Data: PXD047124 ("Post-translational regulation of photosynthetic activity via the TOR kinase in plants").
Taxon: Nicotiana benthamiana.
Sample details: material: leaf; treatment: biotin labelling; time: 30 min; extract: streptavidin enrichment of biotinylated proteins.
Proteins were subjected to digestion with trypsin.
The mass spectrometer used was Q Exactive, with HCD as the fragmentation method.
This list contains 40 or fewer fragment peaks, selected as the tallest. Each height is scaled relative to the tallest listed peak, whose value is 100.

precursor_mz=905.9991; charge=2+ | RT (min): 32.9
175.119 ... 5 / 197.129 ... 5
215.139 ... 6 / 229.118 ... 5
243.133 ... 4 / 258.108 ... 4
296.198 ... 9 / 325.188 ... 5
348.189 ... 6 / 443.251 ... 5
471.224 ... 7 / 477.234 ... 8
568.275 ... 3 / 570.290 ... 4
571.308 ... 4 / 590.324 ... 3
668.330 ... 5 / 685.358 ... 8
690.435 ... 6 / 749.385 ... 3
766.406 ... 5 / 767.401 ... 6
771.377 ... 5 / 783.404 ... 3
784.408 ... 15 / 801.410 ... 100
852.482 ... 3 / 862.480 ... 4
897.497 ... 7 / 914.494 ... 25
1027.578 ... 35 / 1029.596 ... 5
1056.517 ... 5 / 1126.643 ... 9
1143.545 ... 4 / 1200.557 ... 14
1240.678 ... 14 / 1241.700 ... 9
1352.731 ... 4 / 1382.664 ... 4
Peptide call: LTVEQNIIIPNVENSK
How sure: probable, 90%
Lower-ranked matches: nothing close
Modifications: none | Chemical formula: C79H135N21O27 | Monoisotopic mass: 1809.9836 Da | Precursor mass error: +0.0 ppm | Backbone bonds with an ion: 7 of 15
Peak assignments:
| m/z | ion |
|---|---|
| 348.189 | y3 |
| 477.234 | y4 |
| 1126.643 | y10 |
| 1240.678 | y11 |
| 749.385 | y13 2+ |
| 215.139 | b2 |
| 443.251 | b4 |
| 571.308 | b5 |
| 685.358 | b6 |
| 197.129 | b2-H2O |
| 296.198 | b3-H2O |
| 668.330 | b6-NH3 |
| 897.497 | precursor-NH3 2+ |
| 325.188 | internal IPN |
| 471.224 | internal VEQN |